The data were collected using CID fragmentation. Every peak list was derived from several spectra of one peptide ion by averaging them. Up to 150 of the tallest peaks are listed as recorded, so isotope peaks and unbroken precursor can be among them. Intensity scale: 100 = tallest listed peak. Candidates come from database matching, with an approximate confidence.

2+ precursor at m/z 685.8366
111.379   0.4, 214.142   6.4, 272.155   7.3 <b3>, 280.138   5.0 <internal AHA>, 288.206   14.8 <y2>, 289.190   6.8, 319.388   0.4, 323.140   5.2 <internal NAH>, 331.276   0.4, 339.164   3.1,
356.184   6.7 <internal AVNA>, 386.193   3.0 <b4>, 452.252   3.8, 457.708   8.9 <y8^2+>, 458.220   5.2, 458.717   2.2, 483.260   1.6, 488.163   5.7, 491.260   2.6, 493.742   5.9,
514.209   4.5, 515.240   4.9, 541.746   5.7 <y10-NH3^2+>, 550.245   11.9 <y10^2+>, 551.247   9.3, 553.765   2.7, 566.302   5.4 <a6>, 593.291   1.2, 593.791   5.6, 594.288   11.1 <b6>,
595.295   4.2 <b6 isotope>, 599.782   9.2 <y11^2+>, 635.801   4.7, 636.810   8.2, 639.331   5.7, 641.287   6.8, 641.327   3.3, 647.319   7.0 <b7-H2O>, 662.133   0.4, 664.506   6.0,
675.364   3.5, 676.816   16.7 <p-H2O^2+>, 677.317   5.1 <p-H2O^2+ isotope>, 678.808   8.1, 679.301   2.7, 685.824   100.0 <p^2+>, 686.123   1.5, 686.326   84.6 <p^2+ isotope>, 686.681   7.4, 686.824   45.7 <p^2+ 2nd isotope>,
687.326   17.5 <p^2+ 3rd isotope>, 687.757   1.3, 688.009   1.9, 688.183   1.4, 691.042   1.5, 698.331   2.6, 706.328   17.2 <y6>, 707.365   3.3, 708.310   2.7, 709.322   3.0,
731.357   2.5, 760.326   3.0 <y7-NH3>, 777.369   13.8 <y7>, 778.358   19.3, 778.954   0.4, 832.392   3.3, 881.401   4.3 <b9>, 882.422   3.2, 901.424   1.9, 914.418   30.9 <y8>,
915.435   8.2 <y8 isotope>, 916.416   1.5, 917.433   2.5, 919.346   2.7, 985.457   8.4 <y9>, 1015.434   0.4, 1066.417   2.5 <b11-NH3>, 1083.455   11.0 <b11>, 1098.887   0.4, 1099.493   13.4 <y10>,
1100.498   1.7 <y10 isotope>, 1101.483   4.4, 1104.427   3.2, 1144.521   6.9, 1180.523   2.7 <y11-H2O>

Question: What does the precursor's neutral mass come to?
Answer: It comes to 1369.659 Da, via (m/z − 1.00728) × 2.

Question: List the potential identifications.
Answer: TAVNAHASESDLR
Probability correct: 99%

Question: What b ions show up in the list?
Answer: b3, b4, b6, b9 and b11.

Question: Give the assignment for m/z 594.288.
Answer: m/z 594.288 is b6: the first 6 residues (TAVNAH), charge 1+.